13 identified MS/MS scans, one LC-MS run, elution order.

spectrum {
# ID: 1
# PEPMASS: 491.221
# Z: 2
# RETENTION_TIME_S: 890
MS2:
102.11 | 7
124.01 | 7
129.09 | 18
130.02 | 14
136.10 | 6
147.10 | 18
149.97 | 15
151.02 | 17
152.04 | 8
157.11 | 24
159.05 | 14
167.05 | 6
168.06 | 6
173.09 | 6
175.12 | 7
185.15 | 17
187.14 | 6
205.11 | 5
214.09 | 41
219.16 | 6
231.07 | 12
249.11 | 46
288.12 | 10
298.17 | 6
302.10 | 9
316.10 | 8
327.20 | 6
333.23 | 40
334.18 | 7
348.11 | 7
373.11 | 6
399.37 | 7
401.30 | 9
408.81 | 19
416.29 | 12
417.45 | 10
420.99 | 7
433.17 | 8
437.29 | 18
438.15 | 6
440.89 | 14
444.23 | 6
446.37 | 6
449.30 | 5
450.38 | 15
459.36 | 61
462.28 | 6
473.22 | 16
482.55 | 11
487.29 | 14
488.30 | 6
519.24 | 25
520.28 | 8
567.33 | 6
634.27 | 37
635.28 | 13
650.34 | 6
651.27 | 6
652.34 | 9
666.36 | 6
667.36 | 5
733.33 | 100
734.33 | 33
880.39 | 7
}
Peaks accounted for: 129.09 (y1-H2O) | 147.10 (y1) | 159.05 (imm W) | 231.07 (b2-H2O) | 249.11 (b2) | 316.10 (y2-NH3) | 333.23 (y2) | 348.11 (b3) | 440.89 (y7^2+) | 444.23 (y3-H2O) | 462.28 (y3) | 519.24 (y4) | 634.27 (y5) | 635.28 (y5 isotope) | 733.33 (y6) | 734.33 (y6 isotope) | 880.39 (y7)
Potential peptides:
#1 TM[+15.9949]VDGEWK 99%
Molecular formula: C42H64N10O15S; Bond coverage: 7 of 7; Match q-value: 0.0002

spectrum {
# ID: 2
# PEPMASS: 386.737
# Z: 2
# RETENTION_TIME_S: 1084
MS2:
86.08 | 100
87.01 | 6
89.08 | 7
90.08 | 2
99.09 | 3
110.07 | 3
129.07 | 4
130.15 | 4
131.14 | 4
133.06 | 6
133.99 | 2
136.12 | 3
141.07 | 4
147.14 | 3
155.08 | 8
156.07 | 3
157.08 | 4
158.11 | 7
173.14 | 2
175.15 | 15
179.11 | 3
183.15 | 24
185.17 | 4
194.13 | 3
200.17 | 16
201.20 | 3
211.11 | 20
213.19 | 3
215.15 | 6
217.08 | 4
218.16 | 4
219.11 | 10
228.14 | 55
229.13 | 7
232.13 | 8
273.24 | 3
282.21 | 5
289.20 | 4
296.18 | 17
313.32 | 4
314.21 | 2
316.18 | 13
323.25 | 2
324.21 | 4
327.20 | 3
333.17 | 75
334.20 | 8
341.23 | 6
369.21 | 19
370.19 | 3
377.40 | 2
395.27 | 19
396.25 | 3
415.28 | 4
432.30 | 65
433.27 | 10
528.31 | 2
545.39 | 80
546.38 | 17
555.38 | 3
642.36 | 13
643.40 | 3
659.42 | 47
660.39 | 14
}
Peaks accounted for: 158.11 (y1-NH3) | 175.15 (y1) | 200.17 (a2) | 211.11 (b2-NH3) | 215.15 (y2-NH3) | 228.14 (b2) | 232.13 (y2) | 313.32 (a3) | 316.18 (y3-NH3) | 323.25 (b3-H2O) | 324.21 (b3-NH3) | 333.17 (y3) | 341.23 (b3) | 415.28 (y4-NH3) | 432.30 (y4) | 433.27 (y4 isotope) | 528.31 (y5-NH3) | 545.39 (y5) | 546.38 (y5 isotope) | 642.36 (y6-NH3) | 643.40 (y6-NH3 isotope) | 659.42 (y6) | 660.39 (y6 isotope)
Potential peptides:
#1 LNLVTGR 99%
Molecular formula: C33H61N11O10; Bond coverage: 6 of 6; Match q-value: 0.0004

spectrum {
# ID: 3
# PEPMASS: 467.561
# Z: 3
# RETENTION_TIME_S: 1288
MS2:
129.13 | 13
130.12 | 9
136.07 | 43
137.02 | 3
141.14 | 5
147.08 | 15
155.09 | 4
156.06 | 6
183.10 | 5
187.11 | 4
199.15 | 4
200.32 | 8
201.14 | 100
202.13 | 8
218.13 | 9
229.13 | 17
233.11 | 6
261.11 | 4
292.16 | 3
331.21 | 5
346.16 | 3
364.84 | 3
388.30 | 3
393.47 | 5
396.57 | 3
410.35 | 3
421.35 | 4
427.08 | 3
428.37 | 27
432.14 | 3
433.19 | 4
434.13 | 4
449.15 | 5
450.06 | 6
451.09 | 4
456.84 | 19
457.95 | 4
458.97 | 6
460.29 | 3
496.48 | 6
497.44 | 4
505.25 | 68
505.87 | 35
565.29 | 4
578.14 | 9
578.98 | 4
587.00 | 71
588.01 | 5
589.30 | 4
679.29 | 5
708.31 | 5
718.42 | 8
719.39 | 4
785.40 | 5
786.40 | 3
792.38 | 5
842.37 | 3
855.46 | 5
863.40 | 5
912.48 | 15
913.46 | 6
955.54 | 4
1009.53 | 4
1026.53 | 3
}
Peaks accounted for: 129.13 (y1-H2O) | 136.07 (imm Y) | 147.08 (y1) | 201.14 (a2) | 218.13 (y2) | 229.13 (b2) | 331.21 (y3) | 428.37 (y7^2+) | 456.84 (y8^2+) | 460.29 (y4) | 505.25 (y9^2+) | 578.14 (y10-H2O^2+ or y10-NH3^2+) | 587.00 (y10^2+) | 589.30 (y5) | 718.42 (y6) | 719.39 (y6 isotope) | 855.46 (y7) | 912.48 (y8) | 913.46 (y8 isotope) | 1009.53 (y9)
Potential peptides:
#1 DIYPGHEEELAK 99%
Molecular formula: C62H93N15O22; Bond coverage: 10 of 11; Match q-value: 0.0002

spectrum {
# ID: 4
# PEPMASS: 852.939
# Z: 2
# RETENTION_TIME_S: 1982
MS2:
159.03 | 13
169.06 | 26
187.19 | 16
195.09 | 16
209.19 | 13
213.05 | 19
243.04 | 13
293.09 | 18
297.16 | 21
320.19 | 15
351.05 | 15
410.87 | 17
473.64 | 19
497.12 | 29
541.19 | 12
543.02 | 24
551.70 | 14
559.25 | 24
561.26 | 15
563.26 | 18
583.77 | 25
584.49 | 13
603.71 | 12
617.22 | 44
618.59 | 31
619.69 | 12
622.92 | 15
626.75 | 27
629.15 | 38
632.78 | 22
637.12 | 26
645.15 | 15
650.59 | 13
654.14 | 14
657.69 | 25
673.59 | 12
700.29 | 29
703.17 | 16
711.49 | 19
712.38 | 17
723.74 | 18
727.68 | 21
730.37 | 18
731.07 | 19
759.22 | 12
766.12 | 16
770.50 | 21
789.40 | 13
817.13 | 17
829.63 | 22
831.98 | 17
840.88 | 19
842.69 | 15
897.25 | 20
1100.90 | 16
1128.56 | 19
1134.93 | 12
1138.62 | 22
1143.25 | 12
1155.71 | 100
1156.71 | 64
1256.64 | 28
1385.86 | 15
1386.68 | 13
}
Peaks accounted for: 320.19 (b3) | 617.22 (y5) | 629.15 (y12^2+) | 700.29 (b7-H2O) | 730.37 (y6) | 766.12 (b15^2+ or y14-H2O^2+) | 829.63 (y7) | 1138.62 (y11-NH3) | 1155.71 (y11) | 1156.71 (y11 isotope) | 1256.64 (y12) | 1385.86 (y13) | 1386.68 (y13 isotope)
Potential peptides:
#1 GVYETPAGTVLYAAHR 90%
Molecular formula: C77H117N21O23; Bond coverage: 6 of 15; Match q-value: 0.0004

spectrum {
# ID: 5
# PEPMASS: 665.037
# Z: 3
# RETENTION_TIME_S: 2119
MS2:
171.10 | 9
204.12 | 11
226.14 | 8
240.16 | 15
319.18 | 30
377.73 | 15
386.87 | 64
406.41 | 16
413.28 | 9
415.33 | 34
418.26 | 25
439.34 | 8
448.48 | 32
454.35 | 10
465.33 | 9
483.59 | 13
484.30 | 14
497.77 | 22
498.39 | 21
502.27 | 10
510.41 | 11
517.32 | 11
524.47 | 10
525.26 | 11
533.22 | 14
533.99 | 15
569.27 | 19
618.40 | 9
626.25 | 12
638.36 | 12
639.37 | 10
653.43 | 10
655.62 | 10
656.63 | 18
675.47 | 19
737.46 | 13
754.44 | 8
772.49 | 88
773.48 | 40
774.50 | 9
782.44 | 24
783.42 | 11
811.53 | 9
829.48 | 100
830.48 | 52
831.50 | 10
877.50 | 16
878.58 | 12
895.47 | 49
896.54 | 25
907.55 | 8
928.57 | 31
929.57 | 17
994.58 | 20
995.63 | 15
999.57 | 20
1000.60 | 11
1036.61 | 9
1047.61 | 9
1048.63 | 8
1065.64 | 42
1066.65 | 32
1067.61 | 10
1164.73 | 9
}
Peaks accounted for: 204.12 (y2) | 240.16 (b2-H2O) | 319.18 (y3) | 386.87 (y8^2+) | 415.33 (y9^2+) | 418.26 (y4) | 439.34 (b8-H2O^2+) | 448.48 (b8^2+) | 497.77 (b9^2+) | 517.32 (y5) | 524.47 (b10-H2O^2+) | 533.22 (b10^2+) | 618.40 (y6) | 653.43 (b6) | 675.47 (y7) | 772.49 (y8) | 773.48 (y8 isotope) | 782.44 (b7) | 783.42 (b7 isotope) | 829.48 (y9) | 830.48 (y9 isotope) | 877.50 (b8-H2O) | 895.47 (b8 or b18^2+) | 928.57 (y10) | 929.57 (y10 isotope) | 994.58 (b9) | 995.63 (b9 isotope) | 999.57 (y11) | 1000.60 (y11 isotope) | 1047.61 (b10-H2O) | 1065.64 (b10) | 1066.65 (b10 isotope) | 1164.73 (b11)
Potential peptides:
#1 EKPQVAEIVAVGPGTVVDGK 99%
Molecular formula: C88H149N23O29; Bond coverage: 13 of 19; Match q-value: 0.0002

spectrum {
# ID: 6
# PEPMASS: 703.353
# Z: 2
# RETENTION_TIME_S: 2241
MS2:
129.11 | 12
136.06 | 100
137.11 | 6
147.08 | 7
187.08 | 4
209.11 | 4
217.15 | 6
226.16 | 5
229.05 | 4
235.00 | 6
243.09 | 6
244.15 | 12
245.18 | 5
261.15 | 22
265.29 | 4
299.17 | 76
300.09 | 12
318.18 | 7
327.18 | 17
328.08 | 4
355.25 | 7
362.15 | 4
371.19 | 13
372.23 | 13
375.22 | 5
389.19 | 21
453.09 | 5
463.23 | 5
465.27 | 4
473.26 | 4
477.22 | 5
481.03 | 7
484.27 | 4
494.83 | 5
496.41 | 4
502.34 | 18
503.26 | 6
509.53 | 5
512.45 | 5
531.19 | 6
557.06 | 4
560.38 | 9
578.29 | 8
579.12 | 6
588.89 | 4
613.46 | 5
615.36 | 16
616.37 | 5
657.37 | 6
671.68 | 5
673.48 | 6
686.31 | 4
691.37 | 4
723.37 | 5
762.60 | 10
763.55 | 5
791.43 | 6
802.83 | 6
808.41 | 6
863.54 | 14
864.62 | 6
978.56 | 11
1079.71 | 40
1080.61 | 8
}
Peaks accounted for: 129.11 (y1-H2O) | 147.08 (y1) | 243.09 (y2-H2O) | 244.15 (y2-NH3) | 261.15 (y2) | 299.17 (a2) | 327.18 (b2) | 371.19 (y3-H2O) | 372.23 (y3-NH3) | 389.19 (y3) | 484.27 (y4-H2O) | 502.34 (y4) | 503.26 (y4 isotope) | 615.36 (y5) | 762.60 (y6) | 763.55 (y6 isotope) | 791.43 (b6) | 863.54 (y7) | 864.62 (y7 isotope) | 978.56 (y8) | 1079.71 (y9) | 1080.61 (y9 isotope)
Potential peptides:
#1 YYTDTFLIQNK 99%
Molecular formula: C66H96N14O20; Bond coverage: 9 of 10; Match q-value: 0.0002

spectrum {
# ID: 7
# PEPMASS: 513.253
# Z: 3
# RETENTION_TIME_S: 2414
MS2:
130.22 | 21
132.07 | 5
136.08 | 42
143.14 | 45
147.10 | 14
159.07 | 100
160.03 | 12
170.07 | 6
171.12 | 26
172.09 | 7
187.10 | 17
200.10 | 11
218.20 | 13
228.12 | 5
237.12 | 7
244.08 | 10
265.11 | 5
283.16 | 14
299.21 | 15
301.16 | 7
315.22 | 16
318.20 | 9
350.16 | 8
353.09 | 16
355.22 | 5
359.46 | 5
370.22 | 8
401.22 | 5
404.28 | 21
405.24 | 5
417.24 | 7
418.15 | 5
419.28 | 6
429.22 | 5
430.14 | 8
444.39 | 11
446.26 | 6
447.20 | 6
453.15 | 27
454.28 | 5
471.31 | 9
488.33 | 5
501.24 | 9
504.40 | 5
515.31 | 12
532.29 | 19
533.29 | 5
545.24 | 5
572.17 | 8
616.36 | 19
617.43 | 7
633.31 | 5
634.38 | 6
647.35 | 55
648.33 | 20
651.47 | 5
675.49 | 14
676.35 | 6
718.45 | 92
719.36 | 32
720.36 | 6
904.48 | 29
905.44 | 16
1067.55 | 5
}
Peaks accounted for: 136.08 (imm Y) | 143.14 (a2) | 147.10 (y1) | 159.07 (imm W) | 171.12 (b2) | 200.10 (y2-H2O) | 218.20 (y2) | 299.21 (b3) | 370.22 (b4) | 404.28 (y3) | 405.24 (y3 isotope) | 446.26 (b8^2+) | 453.15 (y7^2+ or b5-H2O) | 471.31 (b5) | 515.31 (y4-NH3) | 532.29 (y4) | 533.29 (y4 isotope) | 616.36 (b6-H2O) | 617.43 (b6-H2O isotope) | 634.38 (b6) | 647.35 (y5) | 648.33 (y5 isotope) | 675.49 (y11-H2O^2+) | 718.45 (y6) | 719.36 (y6 isotope) | 904.48 (y7) | 905.44 (y7 isotope) | 1067.55 (y8)
Potential peptides:
#1 AVQATYWADQWAK 99%
Molecular formula: C72H100N18O20; Bond coverage: 11 of 12; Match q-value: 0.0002

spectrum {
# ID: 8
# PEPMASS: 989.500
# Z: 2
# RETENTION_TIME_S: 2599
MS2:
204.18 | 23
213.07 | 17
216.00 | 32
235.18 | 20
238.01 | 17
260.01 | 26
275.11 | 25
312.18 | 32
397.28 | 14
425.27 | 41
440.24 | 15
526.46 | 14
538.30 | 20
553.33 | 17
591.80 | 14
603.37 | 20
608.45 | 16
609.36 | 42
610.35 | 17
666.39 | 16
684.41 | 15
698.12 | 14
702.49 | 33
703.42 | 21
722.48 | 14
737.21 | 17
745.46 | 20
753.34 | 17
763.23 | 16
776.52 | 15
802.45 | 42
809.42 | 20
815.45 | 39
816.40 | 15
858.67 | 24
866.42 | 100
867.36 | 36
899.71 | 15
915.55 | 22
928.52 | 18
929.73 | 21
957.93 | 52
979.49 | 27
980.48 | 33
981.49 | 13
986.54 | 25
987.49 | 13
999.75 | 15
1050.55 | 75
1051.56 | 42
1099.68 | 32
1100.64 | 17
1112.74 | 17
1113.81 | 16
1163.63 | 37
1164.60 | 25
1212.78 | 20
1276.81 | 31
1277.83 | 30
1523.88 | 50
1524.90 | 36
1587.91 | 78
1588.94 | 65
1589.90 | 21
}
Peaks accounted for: 204.18 (y2) | 235.18 (a2) | 275.11 (y3) | 603.37 (b5) | 608.45 (y6) | 684.41 (b6-H2O) | 702.49 (b6) | 809.42 (y9) | 815.45 (b7) | 816.40 (b7 isotope) | 858.67 (y18^2+) | 866.42 (y10) | 867.36 (y10 isotope) | 928.52 (b8) | 979.49 (y11) | 980.48 (precursor-H2O^2+) | 999.75 (b9) | 1050.55 (y12) | 1051.56 (y12 isotope) | 1112.74 (b10) | 1163.63 (y13) | 1164.60 (y13 isotope) | 1276.81 (y14) | 1277.83 (y14 isotope) | 1587.91 (y17)
Potential peptides:
#1 DFKPDVIIAIGGGSAM[+15.9949]DAGK 99%
Molecular formula: C86H140N22O29S; Bond coverage: 12 of 19; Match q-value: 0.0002

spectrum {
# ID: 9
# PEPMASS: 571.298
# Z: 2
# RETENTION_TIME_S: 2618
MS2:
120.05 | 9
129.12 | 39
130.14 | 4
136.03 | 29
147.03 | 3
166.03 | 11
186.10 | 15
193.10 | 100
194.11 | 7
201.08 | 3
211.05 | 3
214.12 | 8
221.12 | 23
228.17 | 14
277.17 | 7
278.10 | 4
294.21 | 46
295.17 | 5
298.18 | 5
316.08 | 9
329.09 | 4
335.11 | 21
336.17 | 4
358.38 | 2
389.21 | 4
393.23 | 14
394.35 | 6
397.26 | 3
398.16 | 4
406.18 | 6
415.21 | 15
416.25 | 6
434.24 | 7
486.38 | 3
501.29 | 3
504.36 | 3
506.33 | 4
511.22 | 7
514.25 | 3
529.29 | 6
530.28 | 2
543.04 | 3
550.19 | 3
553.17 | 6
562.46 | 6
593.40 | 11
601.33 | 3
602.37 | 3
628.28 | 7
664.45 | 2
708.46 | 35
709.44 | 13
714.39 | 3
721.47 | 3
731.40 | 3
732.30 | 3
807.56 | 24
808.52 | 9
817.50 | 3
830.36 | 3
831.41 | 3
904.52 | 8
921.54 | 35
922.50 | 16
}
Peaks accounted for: 120.05 (imm F) | 136.03 (imm Y) | 166.03 (y1) | 193.10 (a2) | 221.12 (b2) | 277.17 (y2-NH3) | 294.21 (y2) | 335.11 (b3) | 393.23 (y3) | 406.18 (a4) | 434.24 (b4) | 506.33 (y4) | 593.40 (y5) | 708.46 (y6) | 709.44 (y6 isotope) | 731.40 (b7-H2O) | 732.30 (b7-NH3) | 807.56 (y7) | 808.52 (y7 isotope) | 830.36 (b8-H2O) | 904.52 (y8-NH3) | 921.54 (y8) | 922.50 (y8 isotope)
Potential peptides:
#1 GYNVDSIVKF 99%
Molecular formula: C53H80N12O16; Bond coverage: 8 of 9; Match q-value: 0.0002

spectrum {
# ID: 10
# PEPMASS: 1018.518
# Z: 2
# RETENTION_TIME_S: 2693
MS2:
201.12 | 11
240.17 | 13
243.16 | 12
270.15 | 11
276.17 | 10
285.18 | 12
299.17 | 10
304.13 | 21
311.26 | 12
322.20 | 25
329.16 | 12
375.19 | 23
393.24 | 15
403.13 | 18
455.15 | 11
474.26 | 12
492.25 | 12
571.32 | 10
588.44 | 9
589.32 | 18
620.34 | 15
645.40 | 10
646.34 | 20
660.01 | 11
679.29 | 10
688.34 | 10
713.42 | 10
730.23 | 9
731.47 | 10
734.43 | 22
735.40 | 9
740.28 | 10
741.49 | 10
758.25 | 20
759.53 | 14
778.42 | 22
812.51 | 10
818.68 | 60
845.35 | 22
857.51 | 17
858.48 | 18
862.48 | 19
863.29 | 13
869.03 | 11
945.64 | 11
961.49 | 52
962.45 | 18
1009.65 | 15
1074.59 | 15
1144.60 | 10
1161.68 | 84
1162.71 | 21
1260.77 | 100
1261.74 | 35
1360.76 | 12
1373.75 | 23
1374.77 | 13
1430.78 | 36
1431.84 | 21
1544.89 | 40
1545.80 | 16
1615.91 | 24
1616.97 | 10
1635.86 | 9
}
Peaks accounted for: 276.17 (y2) | 304.13 (b3-H2O) | 322.20 (b3) | 393.24 (a4) | 474.26 (b5-H2O) | 492.25 (b5) | 588.44 (b6-H2O) | 589.32 (b6-NH3) | 620.34 (y5) | 645.40 (b7-H2O) | 646.34 (b7-NH3) | 734.43 (y6) | 735.40 (y6 isotope) | 759.53 (b8-NH3) | 845.35 (y7-NH3) | 857.51 (b9-H2O) | 858.48 (b9-NH3) | 862.48 (y7) | 863.29 (y7 isotope) | 945.64 (b10-NH3) | 961.49 (y8) | 962.45 (y8 isotope) | 1009.65 (precursor-H2O^2+) | 1074.59 (y9) | 1144.60 (y10-NH3) | 1161.68 (y10) | 1162.71 (y10 isotope) | 1260.77 (y11) | 1261.74 (y11 isotope) | 1373.75 (y12) | 1374.77 (y12 isotope) | 1430.78 (y13) | 1431.84 (y13 isotope) | 1544.89 (y14) | 1545.80 (y14 isotope) | 1615.91 (y15) | 1616.97 (y15 isotope)
Potential peptides:
#1 YGTVANGIVSIVQNNTEEK 99%
Molecular formula: C87H142N24O32; Bond coverage: 13 of 18; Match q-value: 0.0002

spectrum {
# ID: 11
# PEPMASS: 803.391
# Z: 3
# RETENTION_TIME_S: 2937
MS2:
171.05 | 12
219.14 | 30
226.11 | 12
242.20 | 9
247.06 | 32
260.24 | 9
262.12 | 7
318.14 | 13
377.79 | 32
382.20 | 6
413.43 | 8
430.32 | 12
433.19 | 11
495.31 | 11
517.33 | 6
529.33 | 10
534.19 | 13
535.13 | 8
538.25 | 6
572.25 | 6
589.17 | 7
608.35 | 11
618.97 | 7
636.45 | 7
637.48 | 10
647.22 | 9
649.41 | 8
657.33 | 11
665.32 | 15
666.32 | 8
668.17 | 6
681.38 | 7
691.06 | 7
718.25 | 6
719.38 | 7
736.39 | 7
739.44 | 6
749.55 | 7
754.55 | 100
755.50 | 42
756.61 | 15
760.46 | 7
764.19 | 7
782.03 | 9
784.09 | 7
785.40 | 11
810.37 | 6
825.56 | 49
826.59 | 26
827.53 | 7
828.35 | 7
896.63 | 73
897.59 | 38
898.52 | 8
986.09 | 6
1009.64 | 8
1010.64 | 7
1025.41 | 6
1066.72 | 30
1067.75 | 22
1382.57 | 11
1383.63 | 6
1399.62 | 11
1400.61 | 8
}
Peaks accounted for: 219.14 (a2) | 242.20 (y2-H2O) | 247.06 (b2) | 260.24 (y2) | 318.14 (b3) | 377.79 (y7^2+) | 413.43 (y8^2+) | 430.32 (y4) | 433.19 (b4) | 529.33 (y5) | 534.19 (b5) | 636.45 (b12^2+) | 647.22 (b6-H2O) | 657.33 (y6) | 665.32 (b6) | 666.32 (b6 isotope) | 754.55 (y7) | 755.50 (y7 isotope) | 782.03 (y17-H2O^2+) | 810.37 (b7-H2O) | 825.56 (y8) | 826.59 (y8 isotope) | 896.63 (y9) | 897.59 (y9 isotope) | 1009.64 (y10) | 1025.41 (b9-H2O) | 1066.72 (y11) | 1067.75 (y11 isotope) | 1382.57 (b14-NH3) | 1383.63 (b14-NH3 isotope) | 1399.62 (b14) | 1400.61 (b14 isotope)
Potential peptides:
#1 DMADTMYNTGNGAGLAAPQVGILK 99%
Molecular formula: C102H166N28O35S2; Bond coverage: 15 of 23; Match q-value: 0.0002

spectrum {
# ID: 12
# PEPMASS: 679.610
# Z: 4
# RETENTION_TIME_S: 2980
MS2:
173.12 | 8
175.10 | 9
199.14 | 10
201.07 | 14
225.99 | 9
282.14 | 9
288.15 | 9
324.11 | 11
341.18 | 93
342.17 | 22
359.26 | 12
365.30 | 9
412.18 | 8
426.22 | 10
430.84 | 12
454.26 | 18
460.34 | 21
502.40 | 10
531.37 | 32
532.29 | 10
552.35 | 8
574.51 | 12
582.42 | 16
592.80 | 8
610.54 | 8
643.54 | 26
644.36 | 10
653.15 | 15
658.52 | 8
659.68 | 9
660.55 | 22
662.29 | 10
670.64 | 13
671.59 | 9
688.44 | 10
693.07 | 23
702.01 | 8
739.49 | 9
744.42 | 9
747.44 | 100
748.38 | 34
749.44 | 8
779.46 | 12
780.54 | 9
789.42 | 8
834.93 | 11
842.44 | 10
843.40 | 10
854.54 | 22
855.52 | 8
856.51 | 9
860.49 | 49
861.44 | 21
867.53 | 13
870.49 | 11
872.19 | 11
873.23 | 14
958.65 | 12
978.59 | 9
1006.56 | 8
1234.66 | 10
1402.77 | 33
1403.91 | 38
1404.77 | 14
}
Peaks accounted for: 173.12 (a2) | 175.10 (y1) | 201.07 (b2) | 288.15 (y2) | 341.18 (y3-H2O) | 359.26 (y3) | 430.84 (y8^2+) | 460.34 (y4) | 531.37 (y5) | 532.29 (y5 isotope) | 643.54 (b12-H2O^2+) | 660.55 (y6) | 693.07 (b13-H2O^2+) | 702.01 (b13^2+) | 747.44 (y7) | 748.38 (y7 isotope) | 856.51 (b8-NH3) | 860.49 (y8) | 861.44 (y8 isotope) | 872.19 (b16^2+) | 1402.77 (b13)
Potential peptides:
#1 VTVQDTTKPVM[+15.9949]SVPQDIISEATAIR 99%
Molecular formula: C116H199N31O41S; Bond coverage: 11 of 24; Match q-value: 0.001

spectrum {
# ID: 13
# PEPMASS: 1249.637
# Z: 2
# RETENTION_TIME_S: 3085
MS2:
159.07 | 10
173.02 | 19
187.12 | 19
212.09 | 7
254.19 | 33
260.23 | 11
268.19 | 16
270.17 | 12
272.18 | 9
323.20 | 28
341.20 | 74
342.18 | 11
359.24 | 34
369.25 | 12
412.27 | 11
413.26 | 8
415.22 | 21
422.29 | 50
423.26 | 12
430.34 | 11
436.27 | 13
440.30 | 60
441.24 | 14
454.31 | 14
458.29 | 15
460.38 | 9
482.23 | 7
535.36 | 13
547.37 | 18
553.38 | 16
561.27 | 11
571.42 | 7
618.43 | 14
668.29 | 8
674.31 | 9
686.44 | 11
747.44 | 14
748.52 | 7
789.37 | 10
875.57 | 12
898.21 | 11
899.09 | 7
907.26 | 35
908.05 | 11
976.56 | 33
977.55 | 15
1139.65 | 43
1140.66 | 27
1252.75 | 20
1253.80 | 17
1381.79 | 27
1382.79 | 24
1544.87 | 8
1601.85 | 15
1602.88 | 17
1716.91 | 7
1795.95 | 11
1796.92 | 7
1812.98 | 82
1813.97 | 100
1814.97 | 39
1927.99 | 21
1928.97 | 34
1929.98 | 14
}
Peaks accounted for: 173.02 (b2) | 254.19 (b3-H2O) | 260.23 (y2) | 272.18 (b3) | 341.20 (b4-H2O) | 359.24 (b4) | 430.34 (a5) | 440.30 (b5-H2O) | 441.24 (b5-H2O isotope) | 458.29 (b5) | 460.38 (y4) | 547.37 (y5) | 553.38 (b6-H2O) | 571.42 (b6) | 618.43 (y6) | 668.29 (b7-H2O) | 686.44 (b7) | 747.44 (y7) | 748.52 (y7 isotope) | 875.57 (y8) | 898.21 (y16-H2O^2+) | 907.26 (y16^2+) | 976.56 (y9) | 977.55 (y9 isotope) | 1139.65 (y10) | 1140.66 (y10 isotope) | 1252.75 (y11) | 1253.80 (y11 isotope) | 1381.79 (y12) | 1382.79 (y12 isotope) | 1544.87 (y13) | 1601.85 (y14) | 1602.88 (y14 isotope) | 1795.95 (y16-NH3) | 1796.92 (y16-NH3 isotope) | 1812.98 (y16) | 1813.97 (y16 isotope) | 1927.99 (y17)
Potential peptides:
#1 ATVSVLDPNGYEIYTQEASSILK 99%
Molecular formula: C111H176N26O39; Bond coverage: 18 of 22; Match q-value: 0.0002

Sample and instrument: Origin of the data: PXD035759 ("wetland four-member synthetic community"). Experimental condition: organism: Ruminiclostridium cellulolyticum + Desulfovibrio vulgaris + Methanospirillum hungatei + Methanosaeta concilii; strain: H10 + Hildenborough + JF-1 + GP6; material: cells (quad-culture cell pellet); medium: modified VM medium with 10 g/L cellulose. Proteins were subjected to digestion with trypsin. The fragmentation method was HCD, and the measurements were made on LTQ Orbitrap Elite. Expect fragment mass errors of up to 0.5 m/z.